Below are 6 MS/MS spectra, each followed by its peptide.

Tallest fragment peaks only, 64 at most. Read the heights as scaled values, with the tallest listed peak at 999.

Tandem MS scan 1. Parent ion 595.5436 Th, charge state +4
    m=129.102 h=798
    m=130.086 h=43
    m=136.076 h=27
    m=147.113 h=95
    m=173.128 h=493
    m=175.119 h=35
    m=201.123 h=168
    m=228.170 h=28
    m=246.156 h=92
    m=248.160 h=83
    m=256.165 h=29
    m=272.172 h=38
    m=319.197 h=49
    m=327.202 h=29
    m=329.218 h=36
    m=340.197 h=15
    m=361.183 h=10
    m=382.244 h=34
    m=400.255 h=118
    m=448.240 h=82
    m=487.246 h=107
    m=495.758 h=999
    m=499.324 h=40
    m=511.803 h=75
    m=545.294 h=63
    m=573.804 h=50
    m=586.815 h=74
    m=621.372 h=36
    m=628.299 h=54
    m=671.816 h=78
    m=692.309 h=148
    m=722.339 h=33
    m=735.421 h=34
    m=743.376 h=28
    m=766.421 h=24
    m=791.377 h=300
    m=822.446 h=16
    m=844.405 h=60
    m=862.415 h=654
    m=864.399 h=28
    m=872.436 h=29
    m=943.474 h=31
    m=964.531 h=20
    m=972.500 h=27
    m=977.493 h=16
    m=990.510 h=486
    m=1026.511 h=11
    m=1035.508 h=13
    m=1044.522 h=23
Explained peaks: imm(Y) = 136.076, y1 = 175.119, y2 = 246.156, b3 = 340.197, y3 = 361.183, b6 = 621.372, y11 2+ = 628.299, y12 2+ = 671.816, y13 2+ = 722.339, b7 = 735.421, b8 = 822.446, b18-H2O 2+ = 943.474, y9 = 1035.508
Likeliest peptide: KPNPLANSNTSGYSESKKDDAR, probability 0.90
Modifications: none
Calculated mass: 2378.1462 Da
Precursor error: -0.4 ppm
Matched intensity: 8%

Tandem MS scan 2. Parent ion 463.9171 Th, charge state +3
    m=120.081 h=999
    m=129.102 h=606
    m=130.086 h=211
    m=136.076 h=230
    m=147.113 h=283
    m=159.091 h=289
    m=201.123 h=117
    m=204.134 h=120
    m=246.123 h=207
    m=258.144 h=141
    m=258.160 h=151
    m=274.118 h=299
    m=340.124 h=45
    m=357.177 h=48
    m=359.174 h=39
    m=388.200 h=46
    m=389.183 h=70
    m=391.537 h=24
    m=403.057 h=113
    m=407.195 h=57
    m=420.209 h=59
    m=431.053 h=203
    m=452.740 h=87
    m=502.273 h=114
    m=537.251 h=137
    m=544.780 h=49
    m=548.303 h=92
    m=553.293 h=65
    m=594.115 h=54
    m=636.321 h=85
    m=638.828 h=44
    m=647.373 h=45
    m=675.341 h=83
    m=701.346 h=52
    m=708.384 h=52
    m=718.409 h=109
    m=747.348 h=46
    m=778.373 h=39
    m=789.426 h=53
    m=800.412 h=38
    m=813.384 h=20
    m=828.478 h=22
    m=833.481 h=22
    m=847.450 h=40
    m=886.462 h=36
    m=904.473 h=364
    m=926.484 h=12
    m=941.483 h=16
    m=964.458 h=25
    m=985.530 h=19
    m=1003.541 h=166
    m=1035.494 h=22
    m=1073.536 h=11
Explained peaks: y1-H2O = 129.102, y1-NH3 = 130.086, y1 = 147.113, imm(W) = 159.091, b2 = 201.123, y2 = 204.134, internal VGEA = 357.177, y4 = 420.209, y9 2+ = 452.740, y10 2+ = 502.273, y5 = 548.303, y12 2+ = 638.828, y6 = 647.373, y7 = 718.409, y8 = 847.450, y9-H2O = 886.462, y9 = 904.473, y10-H2O = 985.530, y10 = 1003.541
Likeliest peptide: ISWVGEAVKTDGK, probability 0.99
Modifications: none
Calculated mass: 1388.7300 Da
Precursor error: -0.4 ppm
Matched intensity: 45%

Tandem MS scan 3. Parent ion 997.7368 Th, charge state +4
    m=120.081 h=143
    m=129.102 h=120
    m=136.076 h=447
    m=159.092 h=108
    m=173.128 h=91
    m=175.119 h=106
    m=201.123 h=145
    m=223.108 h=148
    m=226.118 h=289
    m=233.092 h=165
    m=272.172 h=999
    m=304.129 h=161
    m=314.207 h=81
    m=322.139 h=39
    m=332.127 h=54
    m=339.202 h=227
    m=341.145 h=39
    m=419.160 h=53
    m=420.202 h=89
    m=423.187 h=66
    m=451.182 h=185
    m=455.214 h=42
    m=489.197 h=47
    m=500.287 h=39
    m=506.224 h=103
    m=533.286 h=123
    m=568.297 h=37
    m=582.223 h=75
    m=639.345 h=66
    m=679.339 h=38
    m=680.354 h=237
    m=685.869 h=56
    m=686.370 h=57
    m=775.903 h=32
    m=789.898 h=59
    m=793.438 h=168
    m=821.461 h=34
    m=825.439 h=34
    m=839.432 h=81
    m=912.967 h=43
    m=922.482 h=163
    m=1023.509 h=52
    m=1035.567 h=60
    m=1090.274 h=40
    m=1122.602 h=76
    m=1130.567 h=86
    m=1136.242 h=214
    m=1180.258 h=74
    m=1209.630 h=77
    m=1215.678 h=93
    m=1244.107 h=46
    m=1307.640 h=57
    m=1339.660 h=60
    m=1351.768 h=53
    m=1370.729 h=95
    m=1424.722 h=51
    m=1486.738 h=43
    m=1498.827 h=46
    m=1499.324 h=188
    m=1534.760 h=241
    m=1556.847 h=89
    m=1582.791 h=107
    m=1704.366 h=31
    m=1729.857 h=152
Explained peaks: imm(F) = 120.081, imm(Y) = 136.076, internal SL-CO = 173.128, y1 = 175.119, internal SL = 201.123, a2 = 223.108, internal PQ = 226.118, b2-H2O = 233.092, b3-H2O = 304.129, b3 = 322.139, internal AEM = 332.127, internal PQL = 339.202, internal PQD = 341.145, internal SAEM = 419.160, y3 = 420.202, a4 = 423.187, b4 = 451.182, y4 = 533.286, b5 = 582.223, internal PQDLKG = 639.345, internal PQLPQD = 679.339, y5 = 680.354, y6 = 793.438, y7 = 922.482, y27 3+ = 1023.509, y8 = 1035.567, y9 = 1122.602, y30 3+ = 1136.242, y10 = 1209.630, y22 2+ = 1244.107, y12 = 1424.722, y27 2+ = 1534.760, y14 = 1582.791, y15 = 1729.857
Likeliest peptide: YSAEMPQLPQDLKGETFSHVFGTNTSSLELFLMNR, probability 0.99
Modifications: none
Calculated mass: 3986.9183 Da
Precursor error: -0.0 ppm
Matched intensity: 60%

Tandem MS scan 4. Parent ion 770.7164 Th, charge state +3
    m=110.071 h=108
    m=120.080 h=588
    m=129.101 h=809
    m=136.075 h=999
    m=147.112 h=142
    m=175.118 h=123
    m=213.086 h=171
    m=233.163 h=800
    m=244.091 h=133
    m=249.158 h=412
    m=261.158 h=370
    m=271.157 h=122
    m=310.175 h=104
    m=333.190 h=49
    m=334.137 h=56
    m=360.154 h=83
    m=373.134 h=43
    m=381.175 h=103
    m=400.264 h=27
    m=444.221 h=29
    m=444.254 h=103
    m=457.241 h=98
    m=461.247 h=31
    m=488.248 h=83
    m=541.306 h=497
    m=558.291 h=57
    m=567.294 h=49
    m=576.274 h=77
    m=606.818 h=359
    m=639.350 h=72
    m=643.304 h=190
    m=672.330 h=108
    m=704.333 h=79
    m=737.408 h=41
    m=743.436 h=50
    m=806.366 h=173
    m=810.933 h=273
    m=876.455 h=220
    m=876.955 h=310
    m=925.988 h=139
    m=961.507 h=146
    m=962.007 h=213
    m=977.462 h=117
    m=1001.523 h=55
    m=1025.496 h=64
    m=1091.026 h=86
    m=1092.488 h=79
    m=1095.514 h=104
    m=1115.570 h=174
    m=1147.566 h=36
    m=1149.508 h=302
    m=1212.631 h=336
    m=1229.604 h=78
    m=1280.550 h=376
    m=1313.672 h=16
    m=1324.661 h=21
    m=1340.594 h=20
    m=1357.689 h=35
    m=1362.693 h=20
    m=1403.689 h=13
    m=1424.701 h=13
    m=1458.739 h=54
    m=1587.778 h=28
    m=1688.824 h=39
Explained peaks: imm(F) = 120.080, imm(Y) = 136.075, y1 = 175.118, a2 = 233.163, b2 = 261.158, internal NEE = 373.134, y3 = 400.264, y9 2+ = 558.291, y6 = 743.436, y8 = 1001.523, y17 2+ = 1025.496, y9 = 1115.570, y11 = 1357.689, y12 = 1458.739, y13 = 1587.778, y14 = 1688.824
Likeliest peptide: LFTPYTETEINEEELTKPR, probability 0.99
Modifications: none
Calculated mass: 2309.1427 Da
Precursor error: -6.6 ppm
Matched intensity: 33%

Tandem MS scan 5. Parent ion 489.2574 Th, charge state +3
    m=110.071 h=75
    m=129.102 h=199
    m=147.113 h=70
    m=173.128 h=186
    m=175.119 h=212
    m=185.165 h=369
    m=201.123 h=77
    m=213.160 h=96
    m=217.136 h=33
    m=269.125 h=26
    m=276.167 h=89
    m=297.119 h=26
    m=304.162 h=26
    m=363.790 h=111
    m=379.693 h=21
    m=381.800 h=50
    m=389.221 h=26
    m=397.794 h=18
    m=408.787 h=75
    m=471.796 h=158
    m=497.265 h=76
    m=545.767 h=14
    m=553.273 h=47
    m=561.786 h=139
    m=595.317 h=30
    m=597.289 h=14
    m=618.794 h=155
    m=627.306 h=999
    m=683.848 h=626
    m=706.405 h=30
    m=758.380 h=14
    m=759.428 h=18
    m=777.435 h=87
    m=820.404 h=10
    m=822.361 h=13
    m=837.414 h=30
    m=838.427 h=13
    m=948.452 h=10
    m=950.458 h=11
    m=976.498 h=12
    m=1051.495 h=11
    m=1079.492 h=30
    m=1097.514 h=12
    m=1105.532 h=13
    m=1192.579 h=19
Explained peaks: y1 = 175.119, a2 = 185.165, b2 = 213.160, y2 = 304.162, y7 2+ = 497.265, y8-NH3 2+ = 553.273, y8 2+ = 561.786, y4 = 595.317, y9-NH3 2+ = 618.794, y9 2+ = 627.306, y10 2+ = 683.848, y6 = 837.414, y7-NH3 = 976.498, y8-NH3 = 1105.532
Likeliest peptide: VLMERNQYKER, probability 0.99
Modifications: none
Calculated mass: 1464.7507 Da
Precursor error: -0.2 ppm
Matched intensity: 65%

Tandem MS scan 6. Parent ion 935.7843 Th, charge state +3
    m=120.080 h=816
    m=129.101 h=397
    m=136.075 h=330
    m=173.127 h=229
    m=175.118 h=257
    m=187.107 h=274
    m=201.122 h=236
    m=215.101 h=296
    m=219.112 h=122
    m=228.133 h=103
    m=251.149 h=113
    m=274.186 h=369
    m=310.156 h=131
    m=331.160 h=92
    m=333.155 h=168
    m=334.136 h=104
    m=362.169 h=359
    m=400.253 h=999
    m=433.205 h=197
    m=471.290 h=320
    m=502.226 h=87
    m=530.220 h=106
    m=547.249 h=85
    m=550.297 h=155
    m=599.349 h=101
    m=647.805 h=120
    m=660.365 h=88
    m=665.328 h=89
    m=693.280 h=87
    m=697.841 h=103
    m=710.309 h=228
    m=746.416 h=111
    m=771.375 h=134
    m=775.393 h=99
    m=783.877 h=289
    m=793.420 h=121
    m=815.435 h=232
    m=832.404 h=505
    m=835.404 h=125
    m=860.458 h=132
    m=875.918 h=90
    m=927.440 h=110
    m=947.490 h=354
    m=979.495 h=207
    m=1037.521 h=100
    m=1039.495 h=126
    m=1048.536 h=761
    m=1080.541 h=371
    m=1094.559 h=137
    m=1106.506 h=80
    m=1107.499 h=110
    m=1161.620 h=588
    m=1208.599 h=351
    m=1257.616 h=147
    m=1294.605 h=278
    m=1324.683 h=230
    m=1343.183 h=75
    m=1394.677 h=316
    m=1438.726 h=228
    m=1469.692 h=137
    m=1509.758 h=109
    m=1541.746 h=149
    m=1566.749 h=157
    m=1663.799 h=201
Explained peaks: imm(F) = 120.080, imm(Y) = 136.075, y1 = 175.118, y2 = 274.186, b3-NH3 = 362.169, y11 2+ = 647.805, y6 = 660.365, y7 = 775.393, b16-H2O 2+ = 875.918, y9 = 1037.521, y11 = 1294.605
Likeliest peptide: KSYLAWIGFSAEGTPC[Carbamidomethyl]YVDSEGIVR, probability 0.90
Modifications: carbamidomethylation on C16
Calculated mass: 2804.3480 Da
Precursor error: -6.0 ppm
Matched intensity: 20%

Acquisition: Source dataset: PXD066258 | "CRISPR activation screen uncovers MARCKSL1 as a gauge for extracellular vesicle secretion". Material from Homo sapiens was analysed. TurboID streptavidin pull-down gel bands; reduction, alkylation, in-gel trypsin digestion. The peptides result from digestion with trypsin. Acquired with HCD fragmentation.